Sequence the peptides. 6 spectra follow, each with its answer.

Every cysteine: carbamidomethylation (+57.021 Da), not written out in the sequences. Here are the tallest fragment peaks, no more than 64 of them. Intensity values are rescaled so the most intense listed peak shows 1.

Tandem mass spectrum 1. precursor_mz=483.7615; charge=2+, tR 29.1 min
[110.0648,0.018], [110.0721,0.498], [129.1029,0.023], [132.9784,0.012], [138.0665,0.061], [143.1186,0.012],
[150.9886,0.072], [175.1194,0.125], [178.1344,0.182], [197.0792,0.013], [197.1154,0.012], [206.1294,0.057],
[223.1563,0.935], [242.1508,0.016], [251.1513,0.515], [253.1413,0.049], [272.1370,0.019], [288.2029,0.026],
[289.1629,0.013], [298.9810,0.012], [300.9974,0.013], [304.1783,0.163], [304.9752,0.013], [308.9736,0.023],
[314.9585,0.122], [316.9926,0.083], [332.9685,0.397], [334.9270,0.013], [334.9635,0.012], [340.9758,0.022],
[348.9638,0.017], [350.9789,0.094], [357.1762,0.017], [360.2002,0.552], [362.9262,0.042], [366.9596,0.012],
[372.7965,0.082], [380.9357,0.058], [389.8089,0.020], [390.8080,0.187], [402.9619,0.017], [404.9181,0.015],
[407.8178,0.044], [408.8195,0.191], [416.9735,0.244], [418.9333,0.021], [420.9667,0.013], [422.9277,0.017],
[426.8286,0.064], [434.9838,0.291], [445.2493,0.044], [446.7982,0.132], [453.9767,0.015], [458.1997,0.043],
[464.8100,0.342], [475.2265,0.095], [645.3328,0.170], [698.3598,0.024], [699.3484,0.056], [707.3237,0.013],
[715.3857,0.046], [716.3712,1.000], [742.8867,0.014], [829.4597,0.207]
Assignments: 110.07 is Imm-H, 175.12 is y1, 223.16 is a2, 242.15 is internal IAG, 251.15 is b2, 272.14 is y2-17, 289.16 is y2, 304.18 is b3-18, 357.18 is internal AGLN(+0.98), 360.20 is y3, 458.20 is y4-17, 475.23 is y4, 645.33 is y6, 699.35 is y7-17, 716.37 is y7, 829.46 is y8
ID: HIAGLN(+0.98)ANR (high, 99%)
Chemical formula: C40H67N15O13

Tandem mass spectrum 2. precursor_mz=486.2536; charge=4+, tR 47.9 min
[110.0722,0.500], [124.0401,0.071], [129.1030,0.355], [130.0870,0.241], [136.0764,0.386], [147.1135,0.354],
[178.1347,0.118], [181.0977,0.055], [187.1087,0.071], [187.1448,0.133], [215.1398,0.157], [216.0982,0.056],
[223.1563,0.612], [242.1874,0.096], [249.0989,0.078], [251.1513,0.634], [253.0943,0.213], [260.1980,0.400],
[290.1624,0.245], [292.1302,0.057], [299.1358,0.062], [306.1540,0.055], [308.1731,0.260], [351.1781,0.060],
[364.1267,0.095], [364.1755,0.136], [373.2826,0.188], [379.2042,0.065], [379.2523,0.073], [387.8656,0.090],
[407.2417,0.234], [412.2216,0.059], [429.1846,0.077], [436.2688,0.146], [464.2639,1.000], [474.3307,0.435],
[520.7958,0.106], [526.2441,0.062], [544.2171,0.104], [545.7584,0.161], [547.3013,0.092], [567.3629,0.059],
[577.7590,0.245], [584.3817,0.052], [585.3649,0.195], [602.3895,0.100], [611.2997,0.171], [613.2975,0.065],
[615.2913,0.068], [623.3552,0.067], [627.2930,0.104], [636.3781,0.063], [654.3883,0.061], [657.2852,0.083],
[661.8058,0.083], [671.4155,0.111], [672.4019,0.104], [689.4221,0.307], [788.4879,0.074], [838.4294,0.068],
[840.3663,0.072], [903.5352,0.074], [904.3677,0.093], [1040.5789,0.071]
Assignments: 110.07 is Imm-H, 129.10 is y1-18, 130.09 is y1-17, 136.08 is Imm-Y, 147.11 is y1, 187.11 is internal VS, 187.14 is y3(2+), 215.14 is internal TL, 216.10 is internal SQ, 223.16 is a2, 242.19 is y2-18, 251.15 is b2, 253.09 is internal HD, 260.20 is y2, 290.16 is b3-18, 292.13 is internal YQ, 306.15 is b6(2+), 308.17 is b3, 373.28 is y3, 407.24 is b4, 436.27 is a5, 464.26 is b5, 474.33 is y4, 520.80 is y9(2+), 544.22 is internal YQHD, 547.30 is b6-64, 577.76 is b10(2+), 584.38 is y5-18, 585.36 is y5-17, 602.39 is y5, 611.30 is b6, 627.29 is b11(2+), 661.81 is b12-18(2+), 671.42 is y6-18, 672.40 is y6-17, 689.42 is y6, 788.49 is y7, 838.43 is b8-64, 1040.58 is y9
ID: HIGVGM(+15.99)YQHDVSQTLLK (high, 99%)
Chemical formula: C85H136N24O26S

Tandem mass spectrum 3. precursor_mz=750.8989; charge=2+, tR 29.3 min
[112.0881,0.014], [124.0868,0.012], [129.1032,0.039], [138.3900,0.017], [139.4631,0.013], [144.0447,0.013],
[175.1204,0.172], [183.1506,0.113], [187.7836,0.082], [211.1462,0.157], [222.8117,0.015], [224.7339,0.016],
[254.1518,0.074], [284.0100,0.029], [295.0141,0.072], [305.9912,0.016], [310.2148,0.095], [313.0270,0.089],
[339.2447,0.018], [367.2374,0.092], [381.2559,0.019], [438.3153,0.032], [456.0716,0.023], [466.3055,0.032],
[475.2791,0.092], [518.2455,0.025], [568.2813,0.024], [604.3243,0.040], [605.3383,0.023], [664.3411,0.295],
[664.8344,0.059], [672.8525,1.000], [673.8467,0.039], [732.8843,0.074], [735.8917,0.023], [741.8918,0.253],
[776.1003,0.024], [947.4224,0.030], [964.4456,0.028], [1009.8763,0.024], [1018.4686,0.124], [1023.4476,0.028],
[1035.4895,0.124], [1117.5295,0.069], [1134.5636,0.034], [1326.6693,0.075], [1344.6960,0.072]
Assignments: 112.09 is Imm-R-17, 129.10 is a2, 175.12 is y1, 183.15 is internal PL-28, 211.15 is internal PL, 254.15 is b3, 310.21 is internal VPL, 339.24 is a4, 367.24 is b4, 381.26 is internal PLVA, 466.31 is b5, 475.28 is y4, 518.25 is y10(2+), 604.32 is y5, 664.34 is y13-17(2+), 672.85 is y13(2+), 741.89 is p-18(2+), 947.42 is y9-17, 964.45 is y9, 1018.47 is y10-17, 1035.49 is y10, 1117.53 is y11-17, 1134.56 is y11, 1326.67 is b14, 1344.70 is y13
ID: GVPLVAGSSEEGSRR (high, 99%)
Chemical formula: C61H105N21O23

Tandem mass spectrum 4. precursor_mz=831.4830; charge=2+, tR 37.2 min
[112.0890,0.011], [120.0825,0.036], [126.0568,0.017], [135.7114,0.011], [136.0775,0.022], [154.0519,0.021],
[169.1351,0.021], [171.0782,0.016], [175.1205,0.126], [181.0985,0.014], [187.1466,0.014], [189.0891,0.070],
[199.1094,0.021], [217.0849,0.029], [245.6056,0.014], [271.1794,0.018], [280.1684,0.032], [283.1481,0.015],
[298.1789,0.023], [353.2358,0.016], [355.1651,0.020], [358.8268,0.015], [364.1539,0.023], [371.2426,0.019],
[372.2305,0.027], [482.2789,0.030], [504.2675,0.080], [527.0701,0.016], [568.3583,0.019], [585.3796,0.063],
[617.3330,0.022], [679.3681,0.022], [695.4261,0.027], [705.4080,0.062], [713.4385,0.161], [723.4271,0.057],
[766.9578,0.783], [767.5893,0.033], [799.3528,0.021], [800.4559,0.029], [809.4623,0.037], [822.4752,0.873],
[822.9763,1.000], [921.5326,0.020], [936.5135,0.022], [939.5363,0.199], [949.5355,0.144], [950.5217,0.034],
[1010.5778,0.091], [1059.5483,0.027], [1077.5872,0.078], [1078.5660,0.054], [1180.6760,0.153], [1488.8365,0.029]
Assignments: 112.09 is Imm-R-17, 175.12 is y1, 271.18 is y2-17, 280.17 is internal PVT-18, 298.18 is internal PVT, 355.17 is internal PEQ, 371.24 is y3-18, 372.23 is y3-17, 568.36 is y5-17, 585.38 is y5, 695.43 is y6-18, 713.44 is y6, 822.48 is p-18(2+), 822.98 is p-17(2+), 921.53 is y8-18, 939.54 is y8, 949.54 is b9, 1010.58 is y9, 1180.68 is y11
ID: (+42.01)-IAVRGLAPEQPVTLR (fairly high, 90%)
Chemical formula: C74H128N22O21

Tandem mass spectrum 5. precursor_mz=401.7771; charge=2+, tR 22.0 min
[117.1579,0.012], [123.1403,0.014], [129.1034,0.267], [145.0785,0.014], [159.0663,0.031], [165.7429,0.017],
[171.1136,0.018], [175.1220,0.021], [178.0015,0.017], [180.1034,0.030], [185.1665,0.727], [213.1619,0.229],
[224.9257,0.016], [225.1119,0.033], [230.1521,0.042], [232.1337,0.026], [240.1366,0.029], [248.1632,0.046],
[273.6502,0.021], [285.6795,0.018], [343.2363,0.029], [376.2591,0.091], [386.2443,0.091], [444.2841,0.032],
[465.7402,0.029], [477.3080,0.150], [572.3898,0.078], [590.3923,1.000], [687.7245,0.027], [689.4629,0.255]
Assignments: 129.10 is y1-18, 185.17 is a2, 213.16 is b2, 230.15 is y2-18, 248.16 is y2, 343.24 is internal LTK, 376.26 is y3, 444.28 is internal LTKT, 477.31 is y4, 590.39 is y5, 689.46 is y6
ID: IVLTKTK (high, 99%)
Chemical formula: C37H71N9O10

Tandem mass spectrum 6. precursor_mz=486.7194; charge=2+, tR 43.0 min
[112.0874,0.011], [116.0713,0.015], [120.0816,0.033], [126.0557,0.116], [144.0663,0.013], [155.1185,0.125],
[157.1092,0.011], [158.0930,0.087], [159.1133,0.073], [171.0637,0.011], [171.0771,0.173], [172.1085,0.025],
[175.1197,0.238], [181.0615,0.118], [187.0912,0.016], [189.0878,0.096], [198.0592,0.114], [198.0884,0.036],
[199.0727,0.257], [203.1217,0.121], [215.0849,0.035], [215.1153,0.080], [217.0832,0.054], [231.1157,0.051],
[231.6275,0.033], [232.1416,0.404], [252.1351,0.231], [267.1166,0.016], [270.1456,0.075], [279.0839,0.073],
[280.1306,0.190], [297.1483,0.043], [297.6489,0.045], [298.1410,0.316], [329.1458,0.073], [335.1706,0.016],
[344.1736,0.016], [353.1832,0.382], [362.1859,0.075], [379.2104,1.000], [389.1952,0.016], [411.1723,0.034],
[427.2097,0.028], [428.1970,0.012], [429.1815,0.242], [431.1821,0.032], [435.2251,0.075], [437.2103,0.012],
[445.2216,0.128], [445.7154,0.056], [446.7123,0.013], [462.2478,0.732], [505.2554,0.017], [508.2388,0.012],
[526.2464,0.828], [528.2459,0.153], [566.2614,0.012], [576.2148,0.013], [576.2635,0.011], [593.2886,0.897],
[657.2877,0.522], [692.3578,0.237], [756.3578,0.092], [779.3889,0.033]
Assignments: 112.09 is Imm-R-17, 120.08 is Imm-F, 157.11 is y1-18, 158.09 is y1-17, 175.12 is y1, 189.09 is a2, 199.07 is b2-18, 203.12 is internal VM-28, 215.12 is y2-17, 217.08 is b2, 231.12 is internal VM, 232.14 is y2, 279.08 is internal MM(+15.99), 297.15 is y5-64(2+), 298.14 is b3-18, 329.15 is y5(2+), 362.19 is y3-17, 379.21 is y3, 429.18 is b4-18, 462.25 is y4-64, 508.24 is y4-18, 526.25 is y4, 576.21 is b5-18, 593.29 is y5-64, 657.29 is y5, 692.36 is y6-64, 756.36 is y6, 779.39 is y7-64
ID: ESVMM(+15.99)FGR (high, 99%)
Chemical formula: C40H65N11O13S2

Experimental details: Sampled organism(s): Homo sapiens. Digestion of the proteins employed trypsin. Fragmentation: HCD.